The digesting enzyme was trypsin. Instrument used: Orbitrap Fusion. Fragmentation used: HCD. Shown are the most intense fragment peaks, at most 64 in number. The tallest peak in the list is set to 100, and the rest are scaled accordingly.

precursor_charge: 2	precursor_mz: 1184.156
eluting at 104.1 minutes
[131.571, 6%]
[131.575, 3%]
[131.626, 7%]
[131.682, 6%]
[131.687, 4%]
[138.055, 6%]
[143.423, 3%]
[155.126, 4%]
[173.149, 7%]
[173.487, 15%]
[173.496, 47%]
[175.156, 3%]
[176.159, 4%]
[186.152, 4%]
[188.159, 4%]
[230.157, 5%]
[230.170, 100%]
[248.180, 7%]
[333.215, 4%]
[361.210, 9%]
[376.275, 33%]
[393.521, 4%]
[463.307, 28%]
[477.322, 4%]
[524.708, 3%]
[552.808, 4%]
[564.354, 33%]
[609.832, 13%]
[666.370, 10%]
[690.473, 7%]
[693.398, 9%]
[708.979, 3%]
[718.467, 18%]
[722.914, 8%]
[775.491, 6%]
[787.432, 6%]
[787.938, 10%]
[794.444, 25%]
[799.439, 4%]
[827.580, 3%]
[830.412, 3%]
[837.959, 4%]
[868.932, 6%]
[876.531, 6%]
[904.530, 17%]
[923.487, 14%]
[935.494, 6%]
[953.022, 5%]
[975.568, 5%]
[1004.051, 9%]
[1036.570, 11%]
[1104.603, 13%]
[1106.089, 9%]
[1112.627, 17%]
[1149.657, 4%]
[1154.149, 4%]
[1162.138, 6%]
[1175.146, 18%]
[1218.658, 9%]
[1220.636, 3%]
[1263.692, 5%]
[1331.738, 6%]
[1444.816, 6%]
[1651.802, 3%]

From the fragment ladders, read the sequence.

From precursor m/z 1184.156 and charge 2+, the neutral mass comes to 2366.297 Da.

y ions: C-terminus first, starting mass water plus a proton (19.018):
y1 376.275: +357.257 = K(+229.16)
y2 463.307: +87.032 = S
y3 564.354: +101.047 = T
y4 693.398: +129.044 = E
y5 794.444: +101.046 = T
y6 923.487: +129.043 = E
y7 1036.570: +113.083 = L/I
y8 1149.657: +113.087 = L/I
y9 1263.692: +114.035 = N
From the last y ion to the intact peptide (MH+): 1103.61 = a gap (residues unknown)

b-ion ladder, read starting at the N-terminus, from a single proton (1.007):
b1 361.210: +360.203 = M with the terminal +229.16
b2 718.467: +357.257 = K(+229.16)
b3 775.491: +57.024 = G
b4 904.530: +129.039 = E
b5 975.568: +71.038 = A
b6 1104.603: +129.035 = E
b7 1218.658: +114.055 = N
b8 1331.738: +113.080 = L/I
b9 1444.816: +113.078 = L/I

The peptide comes out as [+229.1629]-MK[+229.1629]GEAENILETETSK[+229.1629], calculated mass 2366.297 Da. Telling L from I takes more than these masses.

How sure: firm, 99%
Fragment ions: whole tag 230.17 | y(3) 564.35 | y(1) 376.28 | y(2) 463.31 | y(5) 794.44 | b(2) 718.47 | p-H2O^2+ 1175.15 | b(4) 904.53 | y(6) 923.49 | b(6) 1104.60 | b(7)^2+ 609.83 | y(7) 1036.57 | b(8)^2+ 666.37 | b(10)^2+ M+1 787.94 | b(1) 361.21 | y(14)^2+ 1004.05 | y(4) 693.40 | b(7) 1218.66 | b(9)^2+ 722.91 | a(2) 690.47 | b(9) 1444.82 | a(4) 876.53 | b(10)^2+ 787.43 | b(3) 775.49 | b(8) 1331.74 | y(9) 1263.69 | b(5) 975.57 | b(11)^2+ 837.96 | a(1) 333.22 | y(8) 1149.66